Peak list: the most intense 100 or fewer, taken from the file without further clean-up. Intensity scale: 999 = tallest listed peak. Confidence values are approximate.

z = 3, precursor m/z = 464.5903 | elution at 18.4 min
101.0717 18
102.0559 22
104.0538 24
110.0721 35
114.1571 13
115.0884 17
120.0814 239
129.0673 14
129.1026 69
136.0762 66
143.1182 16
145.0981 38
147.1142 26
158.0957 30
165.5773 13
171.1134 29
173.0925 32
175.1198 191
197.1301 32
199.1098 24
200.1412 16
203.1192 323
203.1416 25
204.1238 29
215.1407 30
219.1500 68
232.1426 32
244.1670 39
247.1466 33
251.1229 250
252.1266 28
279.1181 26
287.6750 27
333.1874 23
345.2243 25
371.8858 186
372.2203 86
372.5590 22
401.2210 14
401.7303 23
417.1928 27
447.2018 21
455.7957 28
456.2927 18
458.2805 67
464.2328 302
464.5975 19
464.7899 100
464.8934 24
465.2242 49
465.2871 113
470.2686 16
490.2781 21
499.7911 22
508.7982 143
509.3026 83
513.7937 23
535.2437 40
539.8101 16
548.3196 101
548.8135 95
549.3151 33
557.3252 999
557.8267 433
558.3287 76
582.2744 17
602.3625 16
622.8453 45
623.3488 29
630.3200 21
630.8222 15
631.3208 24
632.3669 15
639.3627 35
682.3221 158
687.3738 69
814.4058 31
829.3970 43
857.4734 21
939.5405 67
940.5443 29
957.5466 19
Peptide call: FMPTLLDRKDR [near certain, 99%]
Mods: none
Formula: C61H102N18O17S
Theoretical neutral mass: 1390.7391 Da
Mass error: +7.2 ppm
Matched intensity: 57%
Cleavages seen: 6 of 10
From protein: asparagine synthase (glutamine-hydrolyzing) (DEACI_2460, A0A8S0WZ31)
Location: 473-483
Organism: Acididesulfobacillus acetoxydans
Residues the ladder does not order: T4-L5, L6-D7, R8-D10
Ions assigned: 557.3252 = y9 2+, 557.8267 = y9 2+ 13C, 251.1229 = a2, 120.0814 = F immonium, 175.1198 = y1, 371.8858 = y9 3+, 508.7982 = y8 2+, 548.3196 = y9-H2O 2+, 548.8135 = y9-NH3 2+, 372.2203 = y9 3+ 13C, 509.3026 = y8 2+ 13C, 558.3287 = y9 2+ 13C2, 622.8453 = y10 2+, 549.3151 = y9-NH3 2+ 13C, 197.1301 = TL-H2O internal, 215.1407 = TL internal, 158.0957 = y1-NH3, 623.3488 = y10 2+ 13C, 171.1134 = PT-CO internal, 252.1266 = a2 13C, 287.6750 = y4 2+, 279.1181 = b2, 199.1098 = PT internal, 104.0538 = M immonium, 401.7303 = y6 2+, 499.7911 = y8-H2O 2+

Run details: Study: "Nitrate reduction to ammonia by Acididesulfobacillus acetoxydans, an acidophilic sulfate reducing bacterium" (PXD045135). Organism of origin: Acididesulfobacillus acetoxydans. Experimental condition: strain: DSM 29876; material: cells; medium: anoxic basal medium with glycerol and yeast extract; time: mid-exponential phase; treatment: nitrate as electron acceptor (20 mM nitrate). Cleaved with trypsin. Instrument used: Orbitrap Exploris 480. Fragmentation used: HCD.